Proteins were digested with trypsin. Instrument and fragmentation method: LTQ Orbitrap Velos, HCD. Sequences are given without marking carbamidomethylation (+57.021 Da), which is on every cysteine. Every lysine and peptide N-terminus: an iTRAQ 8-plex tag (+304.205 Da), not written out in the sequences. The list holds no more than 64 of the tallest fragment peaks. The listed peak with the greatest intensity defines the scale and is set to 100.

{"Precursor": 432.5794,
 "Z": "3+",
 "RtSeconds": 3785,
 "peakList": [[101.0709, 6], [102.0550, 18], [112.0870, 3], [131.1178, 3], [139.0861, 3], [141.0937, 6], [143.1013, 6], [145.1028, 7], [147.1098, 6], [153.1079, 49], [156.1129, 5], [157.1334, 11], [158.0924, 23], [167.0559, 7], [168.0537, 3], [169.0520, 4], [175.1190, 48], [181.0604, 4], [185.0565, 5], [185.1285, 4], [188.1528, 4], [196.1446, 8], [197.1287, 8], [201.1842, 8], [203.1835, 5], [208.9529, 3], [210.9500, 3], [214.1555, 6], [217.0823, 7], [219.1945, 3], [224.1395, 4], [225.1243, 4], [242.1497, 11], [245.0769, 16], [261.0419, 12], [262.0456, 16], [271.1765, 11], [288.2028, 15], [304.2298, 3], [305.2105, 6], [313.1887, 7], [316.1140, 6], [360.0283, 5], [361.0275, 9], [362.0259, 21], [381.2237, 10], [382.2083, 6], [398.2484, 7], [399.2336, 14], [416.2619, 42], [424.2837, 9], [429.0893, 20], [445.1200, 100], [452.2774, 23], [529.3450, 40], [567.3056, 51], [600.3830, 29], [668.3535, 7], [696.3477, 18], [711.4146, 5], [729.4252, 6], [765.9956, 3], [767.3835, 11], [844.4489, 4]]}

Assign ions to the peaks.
{"175.1190": "y1", "288.2028": "y2", "416.2619": "y3", "529.3450": "y4", "600.3830": "y5", "729.4252": "y6", "844.4489": "y7", "452.2774": "b1", "567.3056": "b2", "696.3477": "b3", "767.3835": "b4", "158.0924": "y1-NH3", "271.1765": "y2-NH3", "398.2484": "y3-H2O", "399.2336": "y3-NH3", "711.4146": "y6-H2O", "424.2837": "a1", "668.3535": "a3", "157.1334": "internal AI-CO", "185.1285": "internal AI", "214.1555": "internal IQ-CO", "217.0823": "internal DE-CO", "242.1497": "internal IQ", "245.0769": "internal DE", "313.1887": "internal AIQ", "316.1140": "internal DEA", "101.0709": "imm. Q", "102.0550": "imm. E", "112.0870": "imm. R-NH3", "305.2105": "whole tag"}

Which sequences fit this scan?
FDEAIQLR
Certainty: high

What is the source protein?
ATP-dependent 6-phosphofructokinase, liver type (Pfkl, P30835, Rattus norvegicus), residues 367 to 374.

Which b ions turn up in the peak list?
b1, b2, b3 and b4.